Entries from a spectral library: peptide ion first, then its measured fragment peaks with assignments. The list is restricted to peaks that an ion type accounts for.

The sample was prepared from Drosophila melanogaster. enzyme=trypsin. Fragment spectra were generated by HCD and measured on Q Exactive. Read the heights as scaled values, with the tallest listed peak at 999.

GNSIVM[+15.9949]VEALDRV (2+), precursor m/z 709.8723
<pre>
x=102.055 | h=189 | id=Imm-E
x=172.072 | h=602 | id=b2
x=241.093 | h=949 | id=b3-18
x=259.103 | h=780 | id=b3
x=274.187 | h=421 | id=y2
x=354.177 | h=381 | id=b4-18
x=372.188 | h=219 | id=b4
x=389.214 | h=176 | id=y3
x=573.336 | h=461 | id=y5
x=702.379 | h=747 | id=y6
x=801.447 | h=765 | id=y7
x=884.483 | h=799 | id=y8-64
x=948.483 | h=647 | id=y8
x=983.552 | h=999 | id=y9-64
x=1047.550 | h=661 | id=y9
</pre>
Chance of being right: 0.99

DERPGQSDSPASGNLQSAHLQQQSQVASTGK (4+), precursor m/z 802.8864
<pre>
x=101.071 | h=165 | id=Imm-Q
x=110.072 | h=167 | id=Imm-H
x=129.102 | h=242 | id=y1-18
x=141.102 | h=231 | id=PA-28 internal
x=147.113 | h=174 | id=y1
x=169.097 | h=223 | id=PA internal
x=204.134 | h=200 | id=y2
x=305.182 | h=236 | id=y3
x=392.213 | h=432 | id=y4
x=401.177 | h=498 | id=b3
x=463.251 | h=431 | id=y5
x=486.705 | h=257 | id=b9^2
x=562.321 | h=168 | id=y6
x=683.310 | h=306 | id=b6
x=746.384 | h=210 | id=y22^3
x=770.338 | h=209 | id=b7
x=777.407 | h=234 | id=y8
x=840.922 | h=324 | id=y16-17^2
x=885.368 | h=801 | id=b8
x=954.391 | h=287 | id=b9-18
x=972.401 | h=999 | id=b9
x=991.505 | h=246 | id=y19^2
x=1035.026 | h=414 | id=y20^2
x=1119.069 | h=189 | id=y22^2
x=1140.492 | h=211 | id=b11
x=1161.582 | h=168 | id=y11
</pre>
Chance of being right: 0.99

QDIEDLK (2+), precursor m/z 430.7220
<pre>
x=101.071 | h=122 | id=a1
x=102.055 | h=109 | id=Imm-E
x=129.102 | h=547 | id=y1-18
x=130.086 | h=325 | id=y1-17
x=147.113 | h=730 | id=y1
x=201.123 | h=176 | id=DI-28 internal
x=226.082 | h=295 | id=b2-18
x=227.066 | h=178 | id=b2-17
x=229.117 | h=77 | id=DI internal
x=242.186 | h=120 | id=y2-18
x=243.134 | h=67 | id=IE internal
x=244.093 | h=105 | id=b2
x=245.076 | h=115 | id=ED internal
x=260.197 | h=999 | id=y2
x=339.166 | h=109 | id=b3-18
x=340.148 | h=92 | id=b3-17
x=358.158 | h=173 | id=DIE internal
x=375.223 | h=269 | id=y3
x=421.716 | h=139 | id=prec-18^2
x=468.205 | h=147 | id=b4-18
x=486.256 | h=270 | id=y4-18
x=504.266 | h=389 | id=y4
x=583.235 | h=495 | id=b5-18
x=617.349 | h=185 | id=y5
x=732.378 | h=93 | id=y6
</pre>
Chance of being right: 0.99

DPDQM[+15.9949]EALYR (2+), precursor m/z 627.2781
<pre>
x=101.071 | h=360 | id=Imm-Q
x=102.055 | h=155 | id=Imm-E
x=136.076 | h=449 | id=Imm-Y
x=175.119 | h=697 | id=y1
x=185.092 | h=665 | id=a2
x=213.087 | h=401 | id=b2
x=310.103 | h=185 | id=b3-18
x=321.156 | h=154 | id=y2-17
x=328.113 | h=231 | id=b3
x=338.181 | h=999 | id=y2
x=451.267 | h=200 | id=y3
x=522.304 | h=314 | id=y4
x=569.761 | h=161 | id=y9^2
x=651.347 | h=396 | id=y5
x=734.383 | h=379 | id=y6-64
x=798.377 | h=178 | id=y6
x=862.443 | h=239 | id=y7-64
x=926.447 | h=154 | id=y7
x=977.470 | h=258 | id=y8-64
</pre>
Chance of being right: 0.99